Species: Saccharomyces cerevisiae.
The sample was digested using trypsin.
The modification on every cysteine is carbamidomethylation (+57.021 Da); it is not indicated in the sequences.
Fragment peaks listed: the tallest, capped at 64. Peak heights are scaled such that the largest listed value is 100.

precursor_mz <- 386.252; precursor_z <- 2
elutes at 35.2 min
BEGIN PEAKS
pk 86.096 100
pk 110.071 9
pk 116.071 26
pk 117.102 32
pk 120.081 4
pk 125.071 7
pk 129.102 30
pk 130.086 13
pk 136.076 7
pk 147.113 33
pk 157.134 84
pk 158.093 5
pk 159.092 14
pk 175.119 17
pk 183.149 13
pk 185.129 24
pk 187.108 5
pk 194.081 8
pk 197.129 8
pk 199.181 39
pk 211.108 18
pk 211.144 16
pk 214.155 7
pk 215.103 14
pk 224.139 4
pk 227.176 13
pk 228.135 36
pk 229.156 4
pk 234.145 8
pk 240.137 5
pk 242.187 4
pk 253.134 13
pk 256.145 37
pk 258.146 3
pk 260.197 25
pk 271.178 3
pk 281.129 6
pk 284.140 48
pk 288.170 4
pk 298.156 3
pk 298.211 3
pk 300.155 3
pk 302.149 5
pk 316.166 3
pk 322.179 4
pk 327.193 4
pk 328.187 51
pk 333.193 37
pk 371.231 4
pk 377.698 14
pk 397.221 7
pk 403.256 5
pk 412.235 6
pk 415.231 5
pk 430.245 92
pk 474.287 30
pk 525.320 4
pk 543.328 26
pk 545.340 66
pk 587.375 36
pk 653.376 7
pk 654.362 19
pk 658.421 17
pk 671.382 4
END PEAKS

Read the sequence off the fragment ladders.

The precursor sits at m/z 386.252 with charge 2+, so the neutral mass is 770.489 Da.

Here is the y series, read from the C-terminus and starting from water plus a proton (19.018):
y1 147.113: +128.095 = K
y2 260.197: +113.084 = L/I
y4 474.287: +214.090 = tentatively D + V, order unknown
y5 587.375: +113.088 = L/I
y6 658.421: +71.046 = A
From the last y ion to the intact peptide (MH+): 113.08 = L/I

b series (read from the N-terminus; start 1.007, a proton):
b2 185.129: +184.122 = tentatively A + L/I, order unknown
b3 298.211: +113.082 = L/I

That gives LAL[gap 214.090]LK; these steps do not settle the rest. L is written for L/I.

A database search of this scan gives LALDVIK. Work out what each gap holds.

DV accounts for the 214.090 gap (calc. 214.095).
Calculated mass 770.490 Da; observed 770.489 Da.

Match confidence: confident
Fragment matches: 147.113 = y1 | 260.197 = y2 | 474.287 = y4 | 587.375 = y5 | 658.421 = y6 | 185.129 = b2 | 298.211 = b3 | 129.102 = y1-18 | 130.086 = y1-17 | 242.187 = y2-18 | 157.134 = a2 | 300.155 = ALD internal | 328.187 = LDV internal | 86.096 = Imm-L/I